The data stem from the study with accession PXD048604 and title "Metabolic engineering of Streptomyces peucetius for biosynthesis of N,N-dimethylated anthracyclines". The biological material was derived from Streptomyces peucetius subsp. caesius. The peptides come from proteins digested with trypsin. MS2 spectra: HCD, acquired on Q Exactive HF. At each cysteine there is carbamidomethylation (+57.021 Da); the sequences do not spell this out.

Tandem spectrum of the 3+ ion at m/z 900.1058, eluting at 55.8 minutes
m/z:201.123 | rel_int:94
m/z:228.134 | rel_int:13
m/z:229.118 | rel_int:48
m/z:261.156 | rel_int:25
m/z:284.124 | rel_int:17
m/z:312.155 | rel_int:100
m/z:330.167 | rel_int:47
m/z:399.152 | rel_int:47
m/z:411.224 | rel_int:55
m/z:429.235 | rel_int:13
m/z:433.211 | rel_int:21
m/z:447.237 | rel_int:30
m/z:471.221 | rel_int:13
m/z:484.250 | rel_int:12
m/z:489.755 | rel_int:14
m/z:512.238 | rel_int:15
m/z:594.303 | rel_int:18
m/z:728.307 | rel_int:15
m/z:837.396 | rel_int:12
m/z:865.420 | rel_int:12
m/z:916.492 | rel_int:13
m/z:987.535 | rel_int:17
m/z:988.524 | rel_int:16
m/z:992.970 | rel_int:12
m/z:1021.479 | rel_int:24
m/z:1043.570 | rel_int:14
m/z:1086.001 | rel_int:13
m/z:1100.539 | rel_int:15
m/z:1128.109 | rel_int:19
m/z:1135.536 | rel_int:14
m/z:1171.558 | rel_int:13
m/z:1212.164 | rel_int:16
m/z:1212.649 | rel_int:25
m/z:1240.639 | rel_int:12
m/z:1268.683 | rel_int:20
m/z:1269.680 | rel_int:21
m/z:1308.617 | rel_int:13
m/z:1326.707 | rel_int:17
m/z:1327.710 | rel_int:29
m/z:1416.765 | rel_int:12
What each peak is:
312.155,b3-H2O
201.123,a2
411.224,b4-H2O
229.118,b2
330.167,b3
447.237,y4
261.156,y3
1021.479,y18++
594.303,y5
284.124,internal EGP
1135.536,y20++
429.235,b4
1171.558,y10
1308.617,y11
1086.001,y19++
992.970,y17++
837.396,y14++
Call: DLTVVEGPVDHLDHASYQQFWGGK
Match confidence: very high, 99%
Modifications: none
Calculated monoisotopic mass: 2697.2823 Da
Precursor mass error: +4.9 ppm
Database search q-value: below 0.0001
Protein match: Menaquinone biosynthesis decarboxylase (OGH68_21035, A0ABY6IAH6)
Residues: 417-440
Species: Streptomyces peucetius
Measured neutral mass: 2697.296 Da
Order not shown by the fragments: D1-L2, P8-D10, H11-D13, A15-Q19, G22-K24